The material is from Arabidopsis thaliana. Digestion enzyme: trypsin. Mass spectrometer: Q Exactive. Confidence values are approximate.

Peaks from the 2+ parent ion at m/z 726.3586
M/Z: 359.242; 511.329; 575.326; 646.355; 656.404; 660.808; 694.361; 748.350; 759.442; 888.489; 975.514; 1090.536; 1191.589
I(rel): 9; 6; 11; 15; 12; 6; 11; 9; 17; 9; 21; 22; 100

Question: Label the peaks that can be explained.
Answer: 359.242 [y3] | 575.326 [y5] | 646.355 [y6] | 660.808 [y12-18^2+] | 694.361 [p-64^2+] | 759.442 [y7] | 888.489 [y8] | 975.514 [y9] | 1090.536 [y10] | 1191.589 [y11]

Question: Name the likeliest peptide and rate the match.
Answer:
1. IM[Oxidation]TDSELATDLAR, probability 0.99

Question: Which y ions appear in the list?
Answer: y3, y5, y6, y7, y8, y9, y10 and y11.

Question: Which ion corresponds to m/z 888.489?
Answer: The ion at m/z 888.489 is y8, corresponding to the last 8 residues (ELATDLAR), charge 1+.

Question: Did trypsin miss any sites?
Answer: No site was missed.